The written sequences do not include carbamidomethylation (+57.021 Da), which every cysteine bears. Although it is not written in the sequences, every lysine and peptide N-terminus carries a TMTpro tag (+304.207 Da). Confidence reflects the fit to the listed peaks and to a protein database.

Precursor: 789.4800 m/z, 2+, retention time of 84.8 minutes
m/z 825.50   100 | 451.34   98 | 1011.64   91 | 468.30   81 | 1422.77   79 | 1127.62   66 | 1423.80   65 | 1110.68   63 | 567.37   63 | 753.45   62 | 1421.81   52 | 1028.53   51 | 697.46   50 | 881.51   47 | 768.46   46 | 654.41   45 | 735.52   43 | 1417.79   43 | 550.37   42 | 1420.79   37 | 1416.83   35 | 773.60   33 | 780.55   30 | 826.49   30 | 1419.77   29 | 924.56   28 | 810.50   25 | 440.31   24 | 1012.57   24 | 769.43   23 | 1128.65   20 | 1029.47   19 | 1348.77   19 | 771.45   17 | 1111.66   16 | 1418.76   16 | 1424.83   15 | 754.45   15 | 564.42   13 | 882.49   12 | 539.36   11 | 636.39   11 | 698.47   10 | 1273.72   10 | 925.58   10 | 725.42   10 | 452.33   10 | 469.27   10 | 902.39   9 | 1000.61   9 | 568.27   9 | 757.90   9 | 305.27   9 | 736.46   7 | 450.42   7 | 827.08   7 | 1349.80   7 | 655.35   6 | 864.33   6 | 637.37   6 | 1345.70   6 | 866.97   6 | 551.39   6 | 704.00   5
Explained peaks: {"825.50": "y5", "451.34": "y1", "1011.64": "y7", "468.30": "b1", "1127.62": "b8", "1110.68": "y8", "567.37": "b2", "753.45": "b4", "1028.53": "b7", "697.46": "y3", "881.51": "b6", "768.46": "y4", "654.41": "b3", "550.37": "y2", "780.55": "prec-H2O²⁺", "826.49": "y5+i", "924.56": "y6", "810.50": "b5", "440.31": "a1", "1012.57": "y7+i", "769.43": "y4+i", "1128.65": "b8+i", "1029.47": "b7+i", "1111.66": "y8+i", "754.45": "b4+i", "882.49": "b6+i", "539.36": "a2", "636.39": "b3-H2O", "698.47": "y3+i", "925.58": "y6+i", "725.42": "a4", "452.33": "y1+i", "469.27": "b1+i", "1000.61": "a7", "568.27": "b2+i", "655.35": "b3+i", "551.39": "y2+i"}
Candidate sequences:
1. YVSVGAFVK, probability 99%
Modifications: only the fixed ones
Precursor mass error: -1.2 ppm
Intensity explained: 68%
Bond coverage: 8 of 8
Source protein: Transmembrane protein 222 (TMEM222, Q9H0R3)
Position in protein: 178-186
Species: Homo sapiens
Measured neutral mass: 1576.945 Da
Order taken from the database: none

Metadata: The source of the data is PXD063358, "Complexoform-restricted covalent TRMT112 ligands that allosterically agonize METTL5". Sample source (organism): Homo sapiens. Experimental condition: strain: Ramos; material: cells; extract: streptavidin enrichment of probe-labelled proteins (protein-directed ABPP); method: TMT multiplex, MS3, Orbitrap; multiplexed conditions: DMSO or competitors FWG-1A, FWG-1B, FWG-2A, FWG-2B (50 µM, 3 h) followed by alkyne probes FWG-3A, FWG-3B, FWG-4A, FWG-4B (10 µM, 1 h); fraction: 10. Digestion: trypsin. For these spectra the fragmentation method was CID. Fragments were measured at unit resolution, so match them within 0.5 m/z.